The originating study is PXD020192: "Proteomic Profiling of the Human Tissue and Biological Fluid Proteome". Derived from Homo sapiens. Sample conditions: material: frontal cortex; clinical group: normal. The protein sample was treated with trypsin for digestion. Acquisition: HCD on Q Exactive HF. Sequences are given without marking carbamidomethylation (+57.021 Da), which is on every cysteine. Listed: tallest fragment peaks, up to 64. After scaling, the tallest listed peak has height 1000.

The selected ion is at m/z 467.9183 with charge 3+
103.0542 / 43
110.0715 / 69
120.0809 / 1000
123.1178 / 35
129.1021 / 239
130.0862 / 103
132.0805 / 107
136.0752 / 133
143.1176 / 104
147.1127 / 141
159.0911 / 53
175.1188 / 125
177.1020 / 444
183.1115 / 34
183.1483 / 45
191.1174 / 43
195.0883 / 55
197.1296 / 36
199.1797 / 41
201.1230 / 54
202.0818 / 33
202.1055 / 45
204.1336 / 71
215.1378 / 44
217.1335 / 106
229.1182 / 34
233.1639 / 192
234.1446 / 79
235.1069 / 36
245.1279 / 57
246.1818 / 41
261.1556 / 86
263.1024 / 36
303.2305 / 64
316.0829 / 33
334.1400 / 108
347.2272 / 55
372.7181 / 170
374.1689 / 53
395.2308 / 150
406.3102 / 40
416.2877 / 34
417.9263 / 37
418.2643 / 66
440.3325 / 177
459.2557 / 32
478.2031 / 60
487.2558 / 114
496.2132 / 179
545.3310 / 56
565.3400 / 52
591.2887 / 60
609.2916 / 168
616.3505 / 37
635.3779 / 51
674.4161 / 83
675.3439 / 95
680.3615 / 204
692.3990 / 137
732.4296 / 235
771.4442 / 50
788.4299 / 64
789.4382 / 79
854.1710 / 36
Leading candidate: GHTAEILDFALSK
Probability: 0.99
Other possibilities: none in contention
Modifications: none
Elemental formula: C63H100N16O20
Theoretical neutral mass: 1400.7300 Da
Precursor error: +2.2 ppm
Explained intensity: 41%
Backbone bonds with an ion: 9 of 12
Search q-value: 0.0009
Taxon: Homo sapiens
Order not fixed by the main ion series: G1-H2, T3-E5
Annotation:
| m/z | ion |
|---|---|
| 110.0715 | imm. H |
| 120.0809 | imm. F |
| 129.1021 | y1-18 |
| 130.0862 | y1-17 |
| 147.1127 | y1 |
| 195.0883 | b2 |
| 201.1230 | y4-17^2 |
| 234.1446 | y2 |
| 334.1400 | internal DFA |
| 347.2272 | y3 |
| 418.2643 | y4 |
| 478.2031 | b5-18 |
| 496.2132 | b5 |
| 565.3400 | y5 |
| 591.2887 | b6-18 |
| 609.2916 | b6 |
| 680.3615 | y6 |